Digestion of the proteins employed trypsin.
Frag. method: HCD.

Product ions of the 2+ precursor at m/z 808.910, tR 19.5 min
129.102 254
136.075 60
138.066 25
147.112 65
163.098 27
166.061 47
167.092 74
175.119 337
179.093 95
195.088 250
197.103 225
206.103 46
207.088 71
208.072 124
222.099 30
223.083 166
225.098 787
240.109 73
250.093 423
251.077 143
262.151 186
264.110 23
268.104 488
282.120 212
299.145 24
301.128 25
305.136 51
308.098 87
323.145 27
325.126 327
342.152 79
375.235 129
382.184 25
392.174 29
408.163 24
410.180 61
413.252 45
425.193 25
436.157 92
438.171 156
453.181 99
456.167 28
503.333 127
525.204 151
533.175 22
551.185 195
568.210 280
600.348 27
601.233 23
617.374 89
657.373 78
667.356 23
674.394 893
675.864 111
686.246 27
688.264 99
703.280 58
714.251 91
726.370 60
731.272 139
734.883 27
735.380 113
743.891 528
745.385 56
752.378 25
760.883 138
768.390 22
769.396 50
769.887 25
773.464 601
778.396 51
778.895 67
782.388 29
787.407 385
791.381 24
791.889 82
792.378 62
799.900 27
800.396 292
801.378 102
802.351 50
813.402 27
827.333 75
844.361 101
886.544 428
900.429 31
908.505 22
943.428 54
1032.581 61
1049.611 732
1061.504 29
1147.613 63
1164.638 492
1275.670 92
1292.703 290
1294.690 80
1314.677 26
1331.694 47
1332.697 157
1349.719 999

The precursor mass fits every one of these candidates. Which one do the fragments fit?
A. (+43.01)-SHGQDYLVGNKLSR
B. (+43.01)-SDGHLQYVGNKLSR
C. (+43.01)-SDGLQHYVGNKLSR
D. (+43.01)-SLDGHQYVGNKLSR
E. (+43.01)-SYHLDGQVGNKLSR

The answer is (+43.01)-SHGQDYLVGNKLSR, option A. Matched b and y ions: 20 for A, 10 for B, 10 for C, 10 for D and 10 for E.

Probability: 99%
Fragment ions: 136.075 is immonium Y; 167.092 is internal HG-CO; 175.119 is y1; 195.088 is internal HG; 240.109 is a2; 250.093 is b2-H2O; 262.151 is y2; 268.104 is b2; 323.145 is internal HGQ; 325.126 is b3; 375.235 is y3; 413.252 is internal GNKL; 436.157 is b4-NH3; 438.171 is internal HGQD; 453.181 is b4; 503.333 is y4; 551.185 is b5-NH3; 568.210 is b5; 600.348 is y5-NH3; 617.374 is y5; 657.373 is y6-NH3; 674.394 is y6; 703.280 is a6; 714.251 is b6-NH3; 731.272 is b6; 734.883 is y13-H2O 2+; 735.380 is y13-NH3 2+; 743.891 is y13 2+; 773.464 is y7; 799.900 is p-H2O 2+; 800.396 is p-NH3 2+; 827.333 is b7-NH3; 844.361 is b7; 886.544 is y8; 943.428 is b8; 1032.581 is y9-NH3; 1049.611 is y9; 1147.613 is y10-NH3; 1164.638 is y10; 1275.670 is y11-NH3; 1292.703 is y11; 1332.697 is y12-NH3; 1349.719 is y12